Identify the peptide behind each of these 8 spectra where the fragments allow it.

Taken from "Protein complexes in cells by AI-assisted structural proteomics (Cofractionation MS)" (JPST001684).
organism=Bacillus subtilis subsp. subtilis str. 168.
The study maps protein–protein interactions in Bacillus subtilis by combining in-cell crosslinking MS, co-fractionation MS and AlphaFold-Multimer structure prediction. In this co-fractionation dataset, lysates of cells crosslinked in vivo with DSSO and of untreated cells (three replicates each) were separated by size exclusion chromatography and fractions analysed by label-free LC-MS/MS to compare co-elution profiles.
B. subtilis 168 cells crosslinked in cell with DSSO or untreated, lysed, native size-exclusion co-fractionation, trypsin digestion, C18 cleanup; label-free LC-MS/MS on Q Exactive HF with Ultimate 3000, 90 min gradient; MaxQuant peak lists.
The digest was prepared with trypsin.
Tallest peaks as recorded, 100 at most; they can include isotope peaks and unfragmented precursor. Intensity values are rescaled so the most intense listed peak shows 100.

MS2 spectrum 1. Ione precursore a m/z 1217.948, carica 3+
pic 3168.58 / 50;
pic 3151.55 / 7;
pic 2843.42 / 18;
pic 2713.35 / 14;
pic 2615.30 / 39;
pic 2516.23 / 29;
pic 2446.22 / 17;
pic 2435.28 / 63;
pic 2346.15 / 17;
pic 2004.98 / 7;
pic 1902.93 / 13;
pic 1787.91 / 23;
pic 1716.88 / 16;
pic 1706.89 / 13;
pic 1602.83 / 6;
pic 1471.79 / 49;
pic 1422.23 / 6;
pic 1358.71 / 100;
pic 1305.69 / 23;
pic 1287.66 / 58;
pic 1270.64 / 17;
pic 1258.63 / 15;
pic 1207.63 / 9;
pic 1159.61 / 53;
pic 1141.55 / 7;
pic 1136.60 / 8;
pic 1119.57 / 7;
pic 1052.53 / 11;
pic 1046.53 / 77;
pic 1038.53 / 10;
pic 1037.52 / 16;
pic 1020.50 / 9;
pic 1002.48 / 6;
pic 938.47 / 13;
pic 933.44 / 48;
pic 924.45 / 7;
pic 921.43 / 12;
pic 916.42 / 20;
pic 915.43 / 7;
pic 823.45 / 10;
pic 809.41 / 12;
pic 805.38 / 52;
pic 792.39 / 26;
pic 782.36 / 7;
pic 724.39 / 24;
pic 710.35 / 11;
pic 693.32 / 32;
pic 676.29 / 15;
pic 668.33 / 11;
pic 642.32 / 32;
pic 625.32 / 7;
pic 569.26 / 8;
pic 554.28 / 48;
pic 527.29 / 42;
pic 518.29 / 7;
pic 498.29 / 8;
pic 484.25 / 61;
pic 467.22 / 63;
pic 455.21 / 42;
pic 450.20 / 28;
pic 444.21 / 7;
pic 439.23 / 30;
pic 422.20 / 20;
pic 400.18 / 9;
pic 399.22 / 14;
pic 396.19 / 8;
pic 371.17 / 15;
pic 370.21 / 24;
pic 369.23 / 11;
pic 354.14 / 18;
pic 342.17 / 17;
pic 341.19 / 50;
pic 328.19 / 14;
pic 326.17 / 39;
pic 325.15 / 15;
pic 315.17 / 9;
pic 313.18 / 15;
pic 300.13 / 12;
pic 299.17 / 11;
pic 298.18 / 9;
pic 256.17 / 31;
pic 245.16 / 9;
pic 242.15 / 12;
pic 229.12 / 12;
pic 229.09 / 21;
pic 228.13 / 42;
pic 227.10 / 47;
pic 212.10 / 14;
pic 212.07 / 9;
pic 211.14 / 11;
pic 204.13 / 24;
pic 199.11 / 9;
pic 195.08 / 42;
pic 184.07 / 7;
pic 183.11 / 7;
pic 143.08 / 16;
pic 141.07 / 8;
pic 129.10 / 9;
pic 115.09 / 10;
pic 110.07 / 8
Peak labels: 1358.71 [y(12)], 1046.53 [y(9)], 467.22 [y(8)++], 484.25 [b(5)], 1287.66 [y(11)], 1159.61 [y(10)], 805.38 [y(7)], 341.19 [y(3)], 3168.58 [y(29)], 1471.79 [y(13)], 554.28 [int(PEVEV)], 933.44 [y(8)], 227.10 [int(PE)], 228.13 [int(LN)], 455.21 [int(PEVE)], 527.29 [y(5)], 326.17 [int(PEV)], 2615.30 [y(24)], 642.32 [y(6)], 693.32 [b(7)-NH3], 256.17 [b(3)], 439.23 [int(LNNP)], 2516.23 [y(23)], 792.39 [b(8)-NH3], 204.13 [y(2)], 370.21 [b(4)], 1787.91 [y(16)], 229.09 [int(NN)], 916.42 [y(8)-NH3], 2843.42 [y(26)], 1270.64 [y(11)-NH3], 2346.15 [y(21)], 143.08 [b(2)], 1716.88 [y(15)], 1037.52 [b(10)], 313.18 [int(LAQ)], 1258.63 [y(23)++], 212.10 [int(NP)], 328.19 [int(VEV)], 399.22 [int(EVVA)], 938.47 [b(9)], 1902.93 [y(17)], 809.41 [b(8)], 921.43 [b(9)-NH3], 242.15 [int(QL)], 229.12 [int(EV)], 710.35 [b(7)], 299.17 [int(ALN)], 115.09 [a(2)], 199.11 [int(PE-CO)], 400.18 [int(AVND)], 1020.50 [b(10)-NH3], 129.10 [y(1)-H2O], 1207.63 [b(12)], 110.07 [imm. H], 1136.60 [b(11)], 3151.55 [y(29)-NH3], 518.29 [int(LLQY)], 1119.57 [b(11)-NH3], 444.21 [int(NDLT)], 915.43 [y(8)-H2O], 1422.23 [y(26)++], 1602.83 [y(14)]
Sequence: AALNNPEVEVVAVNDLTDANMLAQLLQYDSVHGK
Conf.: 75%
Close rivals: none

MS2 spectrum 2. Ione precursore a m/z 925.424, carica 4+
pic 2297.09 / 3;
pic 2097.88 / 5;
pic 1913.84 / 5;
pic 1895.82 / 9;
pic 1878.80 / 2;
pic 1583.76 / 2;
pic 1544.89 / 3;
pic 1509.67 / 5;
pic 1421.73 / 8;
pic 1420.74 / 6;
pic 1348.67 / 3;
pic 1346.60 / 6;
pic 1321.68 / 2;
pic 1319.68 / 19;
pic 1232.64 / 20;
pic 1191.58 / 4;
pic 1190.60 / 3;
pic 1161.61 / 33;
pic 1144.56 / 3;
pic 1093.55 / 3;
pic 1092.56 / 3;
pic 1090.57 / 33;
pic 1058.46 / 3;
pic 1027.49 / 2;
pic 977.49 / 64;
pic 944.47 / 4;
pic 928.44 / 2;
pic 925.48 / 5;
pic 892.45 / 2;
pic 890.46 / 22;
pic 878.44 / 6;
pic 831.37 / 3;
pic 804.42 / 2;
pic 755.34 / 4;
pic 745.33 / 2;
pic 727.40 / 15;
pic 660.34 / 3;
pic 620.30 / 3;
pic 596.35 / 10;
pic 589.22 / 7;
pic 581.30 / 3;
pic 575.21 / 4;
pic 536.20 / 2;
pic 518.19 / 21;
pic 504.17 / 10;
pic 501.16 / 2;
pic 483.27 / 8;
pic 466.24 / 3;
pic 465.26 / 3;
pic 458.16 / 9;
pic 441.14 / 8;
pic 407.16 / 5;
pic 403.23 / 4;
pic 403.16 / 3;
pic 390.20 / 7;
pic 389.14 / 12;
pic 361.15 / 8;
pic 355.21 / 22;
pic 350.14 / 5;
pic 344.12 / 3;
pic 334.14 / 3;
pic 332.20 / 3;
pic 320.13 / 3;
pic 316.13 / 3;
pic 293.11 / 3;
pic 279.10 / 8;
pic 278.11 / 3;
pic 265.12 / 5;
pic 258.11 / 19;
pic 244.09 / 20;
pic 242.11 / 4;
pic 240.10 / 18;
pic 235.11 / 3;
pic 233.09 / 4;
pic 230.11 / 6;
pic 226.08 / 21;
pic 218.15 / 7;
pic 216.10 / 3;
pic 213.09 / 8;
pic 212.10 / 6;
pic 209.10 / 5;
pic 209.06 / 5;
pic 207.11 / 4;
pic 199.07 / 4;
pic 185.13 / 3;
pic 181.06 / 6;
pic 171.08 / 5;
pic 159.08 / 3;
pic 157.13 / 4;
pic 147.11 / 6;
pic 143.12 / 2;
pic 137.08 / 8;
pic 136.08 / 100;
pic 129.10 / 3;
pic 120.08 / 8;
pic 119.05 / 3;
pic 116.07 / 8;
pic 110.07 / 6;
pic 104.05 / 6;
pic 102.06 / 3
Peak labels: no assignments
Sequence: unassigned

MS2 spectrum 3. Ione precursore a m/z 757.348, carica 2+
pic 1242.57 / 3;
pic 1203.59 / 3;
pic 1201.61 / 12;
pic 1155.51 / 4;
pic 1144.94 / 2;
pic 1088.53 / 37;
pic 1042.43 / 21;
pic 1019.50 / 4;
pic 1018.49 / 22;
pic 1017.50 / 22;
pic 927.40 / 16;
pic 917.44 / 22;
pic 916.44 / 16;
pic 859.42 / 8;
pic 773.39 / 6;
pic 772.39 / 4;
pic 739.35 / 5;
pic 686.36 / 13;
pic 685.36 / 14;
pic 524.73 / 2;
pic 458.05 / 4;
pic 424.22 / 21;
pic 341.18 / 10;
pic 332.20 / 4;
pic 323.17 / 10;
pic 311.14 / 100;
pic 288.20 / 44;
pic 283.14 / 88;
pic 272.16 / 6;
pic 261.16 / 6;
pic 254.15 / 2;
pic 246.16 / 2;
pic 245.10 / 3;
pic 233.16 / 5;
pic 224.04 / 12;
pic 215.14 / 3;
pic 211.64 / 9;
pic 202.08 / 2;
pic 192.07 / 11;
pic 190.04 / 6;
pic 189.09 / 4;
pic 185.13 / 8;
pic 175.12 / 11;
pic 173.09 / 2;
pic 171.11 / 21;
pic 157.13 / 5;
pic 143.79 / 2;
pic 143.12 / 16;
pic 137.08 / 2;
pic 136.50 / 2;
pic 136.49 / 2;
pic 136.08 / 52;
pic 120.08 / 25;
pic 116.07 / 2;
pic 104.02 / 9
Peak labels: 1042.43 [y(9)], 171.11 [b(2)], 927.40 [y(8)], 143.12 [a(2)], 175.12 [y(1)], 341.18 [b(4)-H2O], 272.16 [b(3)], 1155.51 [y(10)], 254.15 [b(3)-H2O], 246.16 [y(2)]
Sequence: AVTSIDGMTSDW(+3.99)AR
Conf.: 85%
Close rivals: none
Formula: C62H100N18O24S; Bond coverage: 7 of 13; Protein match: GMP synthase [glutamine-hydrolyzing] (guaA, P29727); Order not fixed by the main ion series: A1-V2, G7-W12

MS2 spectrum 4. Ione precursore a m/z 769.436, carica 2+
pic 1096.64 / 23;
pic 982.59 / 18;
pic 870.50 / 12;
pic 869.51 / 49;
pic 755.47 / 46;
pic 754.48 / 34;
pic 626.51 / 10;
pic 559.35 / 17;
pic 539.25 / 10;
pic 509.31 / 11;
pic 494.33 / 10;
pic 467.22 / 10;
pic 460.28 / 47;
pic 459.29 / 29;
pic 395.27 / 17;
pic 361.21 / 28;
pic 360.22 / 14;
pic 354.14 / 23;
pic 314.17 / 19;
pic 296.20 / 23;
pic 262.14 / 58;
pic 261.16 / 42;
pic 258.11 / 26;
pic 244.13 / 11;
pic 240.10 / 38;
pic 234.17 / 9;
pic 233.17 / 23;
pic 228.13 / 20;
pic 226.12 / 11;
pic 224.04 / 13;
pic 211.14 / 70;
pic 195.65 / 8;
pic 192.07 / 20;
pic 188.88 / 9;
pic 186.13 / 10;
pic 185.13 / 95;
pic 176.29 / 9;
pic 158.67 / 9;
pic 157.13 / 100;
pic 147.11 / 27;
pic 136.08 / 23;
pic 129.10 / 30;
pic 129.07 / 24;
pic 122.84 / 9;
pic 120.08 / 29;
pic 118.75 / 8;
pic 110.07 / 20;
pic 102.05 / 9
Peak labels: 157.13 [a(2)], 185.13 [b(2)], 262.14 [y(2)], 869.51 [y(8)], 460.28 [y(4)], 755.47 [y(7)], 240.10 [int(EQ-H2O)], 129.10 [y(1)-H2O], 361.21 [y(3)], 147.11 [y(1)], 258.11 [int(EQ)], 1096.64 [y(10)], 296.20 [int(PVV)], 228.13 [int(NL)], 314.17 [b(3)], 982.59 [y(9)], 395.27 [int(PVVV)], 559.35 [y(5)], 244.13 [y(2)-H2O], 539.25 [b(5)-NH3], 186.13 [b(2) iso1], 102.05 [imm. E]
Sequence: ALEQNLNPVVVVN(+0.98)K
Conf.: 80%
Close rivals: none

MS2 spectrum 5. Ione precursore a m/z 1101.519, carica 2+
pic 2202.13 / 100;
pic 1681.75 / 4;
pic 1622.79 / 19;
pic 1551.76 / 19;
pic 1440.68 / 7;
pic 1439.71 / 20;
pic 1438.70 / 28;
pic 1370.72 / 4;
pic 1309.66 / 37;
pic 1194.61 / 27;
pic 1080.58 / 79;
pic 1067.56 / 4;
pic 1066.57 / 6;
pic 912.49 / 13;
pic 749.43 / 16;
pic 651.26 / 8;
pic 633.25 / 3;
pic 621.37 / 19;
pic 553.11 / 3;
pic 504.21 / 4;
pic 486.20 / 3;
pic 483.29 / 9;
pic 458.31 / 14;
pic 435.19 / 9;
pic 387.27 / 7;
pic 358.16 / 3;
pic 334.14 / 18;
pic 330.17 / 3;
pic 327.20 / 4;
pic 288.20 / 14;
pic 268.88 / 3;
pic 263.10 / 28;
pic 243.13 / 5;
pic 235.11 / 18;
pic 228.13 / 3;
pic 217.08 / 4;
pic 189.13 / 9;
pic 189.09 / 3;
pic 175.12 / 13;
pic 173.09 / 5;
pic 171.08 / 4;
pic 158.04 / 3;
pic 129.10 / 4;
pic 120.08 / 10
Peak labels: 1080.58 [y(9)], 1309.66 [y(11)], 263.10 [b(2)], 1438.70 [y(12)], 1439.71 [y(12) iso1], 621.37 [y(5)], 235.11 [a(2)], 334.14 [b(3)], 749.43 [y(6)], 288.20 [y(2)], 458.31 [y(4)], 912.49 [y(7)], 120.08 [imm. F], 189.13 [y(1)], 435.19 [b(4)], 651.26 [b(6)], 387.27 [y(3)], 243.13 [int(EL)], 173.09 [int(AT)], 217.08 [int(SE)], 504.21 [b(5)-H2O], 171.08 [int(TS-H2O)], 358.16 [int(LED)], 633.25 [b(6)-H2O], 189.09 [int(TS)], 330.17 [int(SEL)]
Sequence: DFATSELEDNPAYQYAVVR(+14.02)
Conf.: 90%
Close rivals: none
Formula: C98H144N24O34; Bond coverage: 14 of 18; Protein match: Glucose-6-phosphate isomerase (pgi, P80860); Order not fixed by the main ion series: D1-F2, S5-E6, D9-N10, P11-A12

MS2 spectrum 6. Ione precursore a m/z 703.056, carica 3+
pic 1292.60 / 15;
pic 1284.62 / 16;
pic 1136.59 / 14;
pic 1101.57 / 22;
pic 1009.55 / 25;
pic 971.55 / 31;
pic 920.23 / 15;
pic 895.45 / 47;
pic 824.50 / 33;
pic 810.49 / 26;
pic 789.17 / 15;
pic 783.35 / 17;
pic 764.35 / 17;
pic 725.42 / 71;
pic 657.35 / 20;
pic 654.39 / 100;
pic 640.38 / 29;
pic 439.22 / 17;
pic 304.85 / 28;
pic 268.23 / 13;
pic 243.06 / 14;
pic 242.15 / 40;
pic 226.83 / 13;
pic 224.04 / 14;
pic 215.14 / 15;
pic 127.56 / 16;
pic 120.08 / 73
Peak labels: 654.39 [y(6)], 120.08 [imm. F], 725.42 [y(7)], 895.45 [b(8)], 242.15 [y(4)-NH3++], 824.50 [y(8)], 971.55 [y(9)], 439.22 [b(8)-H2O++], 764.35 [b(7)-H2O], 1136.59 [b(10)]
Sequence: HELDLSSILQFVAPGTPLR(+14.02)
Conf.: 35%
Close rivals: none

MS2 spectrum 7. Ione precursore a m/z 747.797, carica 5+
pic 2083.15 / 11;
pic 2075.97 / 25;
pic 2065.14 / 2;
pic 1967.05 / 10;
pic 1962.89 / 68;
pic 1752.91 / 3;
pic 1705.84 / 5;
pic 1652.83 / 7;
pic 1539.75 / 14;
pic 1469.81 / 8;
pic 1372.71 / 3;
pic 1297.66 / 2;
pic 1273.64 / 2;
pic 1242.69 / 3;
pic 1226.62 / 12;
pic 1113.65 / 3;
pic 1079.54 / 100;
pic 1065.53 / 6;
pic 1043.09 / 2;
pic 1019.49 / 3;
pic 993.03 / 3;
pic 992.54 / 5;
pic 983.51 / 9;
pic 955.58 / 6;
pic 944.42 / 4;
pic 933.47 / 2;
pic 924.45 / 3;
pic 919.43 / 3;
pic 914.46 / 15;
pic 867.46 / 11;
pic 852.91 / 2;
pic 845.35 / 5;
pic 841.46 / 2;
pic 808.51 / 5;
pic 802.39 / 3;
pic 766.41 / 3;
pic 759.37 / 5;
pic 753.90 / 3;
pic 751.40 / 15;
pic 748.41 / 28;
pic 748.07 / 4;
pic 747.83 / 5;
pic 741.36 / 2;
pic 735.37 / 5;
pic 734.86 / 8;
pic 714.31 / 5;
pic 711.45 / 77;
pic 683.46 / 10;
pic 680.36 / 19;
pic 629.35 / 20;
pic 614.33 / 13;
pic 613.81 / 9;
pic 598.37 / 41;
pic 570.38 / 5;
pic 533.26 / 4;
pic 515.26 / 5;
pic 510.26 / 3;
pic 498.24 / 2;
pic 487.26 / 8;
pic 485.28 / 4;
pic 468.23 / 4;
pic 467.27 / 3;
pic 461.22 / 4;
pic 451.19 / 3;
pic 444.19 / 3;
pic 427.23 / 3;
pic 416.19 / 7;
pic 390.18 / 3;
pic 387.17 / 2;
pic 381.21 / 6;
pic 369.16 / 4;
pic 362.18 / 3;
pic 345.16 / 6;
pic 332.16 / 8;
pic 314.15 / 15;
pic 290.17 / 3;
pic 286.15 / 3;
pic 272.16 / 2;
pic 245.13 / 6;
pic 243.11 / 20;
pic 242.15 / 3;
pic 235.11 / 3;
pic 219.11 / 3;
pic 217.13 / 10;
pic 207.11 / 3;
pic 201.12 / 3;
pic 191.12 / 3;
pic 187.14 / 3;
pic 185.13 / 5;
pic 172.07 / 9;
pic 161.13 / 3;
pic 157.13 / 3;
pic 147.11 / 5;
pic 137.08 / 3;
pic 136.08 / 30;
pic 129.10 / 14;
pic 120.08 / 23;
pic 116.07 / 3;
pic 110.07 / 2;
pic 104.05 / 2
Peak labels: 1079.54 [y(9)], 711.45 [b(6)], 598.37 [b(5)], 120.08 [imm. F], 243.11 [int(AGN)], 629.35 [y(5)], 314.15 [int(AGNA)], 1539.75 [y(14)], 129.10 [y(1)-H2O], 1226.62 [y(10)], 2083.15 [b(19)], 867.46 [y(7)], 217.13 [int(PF-CO)], 683.46 [a(6)], 1967.05 [b(18)-NH3], 613.81 [y(10)++], 172.07 [int(GN)], 1469.81 [b(13)], 734.86 [y(13)++], 1652.83 [y(15)], 955.58 [b(8)], 245.13 [int(PF)], 808.51 [b(7)], 147.11 [y(1)], 570.38 [a(5)], 992.54 [b(18)++], 185.13 [int(IA)], 485.28 [b(4)], 191.12 [int(AF-CO)], 390.18 [int(GNAF)], 766.41 [y(6)], 201.12 [int(TV)], 1242.69 [b(11)], 451.19 [int(PDTH)], 219.11 [int(AF)], 235.11 [int(FS)], 207.11 [int(FS-CO)], 290.17 [y(2)], 157.13 [int(IA-CO)], 242.15 [int(IAG)], 467.27 [b(4)-H2O], 1113.65 [b(10)], 2065.14 [b(19)-H2O], 104.05 [imm. M], 387.17 [int(PGMT)], 110.07 [imm. H], 272.16 [y(2)-H2O], 1297.66 [y(11)]
Sequence: RNITILPFSAENIKPGMTVIAGNAFPDTHPEIE(+14.02)K
Conf.: 90%
Close rivals: none
Formula: C168H268N44O50S; Bond coverage: 20 of 33; Protein match: UDP-N-acetylmuramate--L-alanine ligase (murC, P40778); Order not fixed by the main ion series: R1-T4, S9-A10, N12-I13, K14-T18, G22-N23, P26-D27, P30-I32

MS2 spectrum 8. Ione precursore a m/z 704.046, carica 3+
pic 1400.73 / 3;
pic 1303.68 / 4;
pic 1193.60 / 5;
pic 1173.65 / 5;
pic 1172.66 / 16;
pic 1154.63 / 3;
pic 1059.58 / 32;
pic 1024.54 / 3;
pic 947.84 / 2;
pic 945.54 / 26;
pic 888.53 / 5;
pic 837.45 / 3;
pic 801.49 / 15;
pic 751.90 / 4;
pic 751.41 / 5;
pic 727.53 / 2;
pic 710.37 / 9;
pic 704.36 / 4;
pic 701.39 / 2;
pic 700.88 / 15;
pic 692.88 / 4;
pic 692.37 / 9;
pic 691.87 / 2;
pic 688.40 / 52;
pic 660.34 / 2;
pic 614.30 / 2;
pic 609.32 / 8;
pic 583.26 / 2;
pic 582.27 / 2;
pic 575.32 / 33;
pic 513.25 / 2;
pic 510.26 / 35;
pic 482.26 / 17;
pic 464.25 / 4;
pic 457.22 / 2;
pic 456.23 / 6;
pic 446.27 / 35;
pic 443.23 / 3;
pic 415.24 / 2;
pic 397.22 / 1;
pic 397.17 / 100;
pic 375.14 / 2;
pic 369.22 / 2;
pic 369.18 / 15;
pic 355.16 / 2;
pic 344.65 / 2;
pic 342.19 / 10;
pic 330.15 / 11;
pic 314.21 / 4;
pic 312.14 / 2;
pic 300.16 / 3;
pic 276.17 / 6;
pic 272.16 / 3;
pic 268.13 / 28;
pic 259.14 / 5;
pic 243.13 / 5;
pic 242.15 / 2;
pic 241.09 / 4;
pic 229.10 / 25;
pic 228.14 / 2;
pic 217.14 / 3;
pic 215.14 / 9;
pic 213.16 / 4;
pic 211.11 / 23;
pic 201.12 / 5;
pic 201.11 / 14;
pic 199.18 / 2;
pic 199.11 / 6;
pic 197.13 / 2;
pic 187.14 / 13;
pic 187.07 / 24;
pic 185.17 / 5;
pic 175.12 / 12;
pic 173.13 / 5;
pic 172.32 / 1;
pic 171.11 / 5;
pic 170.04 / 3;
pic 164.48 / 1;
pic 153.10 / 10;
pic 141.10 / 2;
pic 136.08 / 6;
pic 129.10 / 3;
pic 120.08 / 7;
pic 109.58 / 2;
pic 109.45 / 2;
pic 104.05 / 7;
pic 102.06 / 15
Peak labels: 397.17 [b(4)], 688.40 [y(6)], 446.27 [y(4)], 510.26 [b(5)], 575.32 [y(5)], 1059.58 [y(10)], 268.13 [b(3)], 945.54 [y(9)], 229.10 [int(PM)], 187.07 [int(GE)], 211.11 [b(2)], 482.26 [a(5)], 1172.66 [y(11)], 369.18 [a(4)], 700.88 [y(13)++], 801.49 [y(7)], 102.06 [imm. E], 201.11 [int(PM-CO)], 187.14 [int(IT-CO)], 175.12 [y(1)], 330.15 [int(TPM)], 342.19 [int(PML)], 692.37 [b(7)-H2O], 710.37 [b(7)], 215.14 [int(IT)], 609.32 [b(6)], 104.05 [imm. M], 276.17 [y(2)], 456.23 [int(PMLN)], 199.11 [int(TP)], 201.12 [int(VT)], 171.11 [int(GI)], 173.13 [int(VT-CO)], 185.17 [int(IV-CO)], 259.14 [y(2)-NH3], 243.13 [int(EI)], 751.41 [y(14)++], 888.53 [y(8)], 314.21 [int(IVT)], 213.16 [int(IV)], 443.23 [int(TPML)], 300.16 [int(GEI)], 272.16 [int(GIT)], 197.13 [int(IT-H2O)], 701.39 [y(13)++ iso1], 691.87 [y(13)-H2O++], 513.25 [int(PMLNG)], 228.14 [int(LN)], 312.14 [int(TPM-H2O)]
Sequence: IN(-17.03)GEIVTPMLNGSILEGITR
Conf.: 70%
Close rivals: none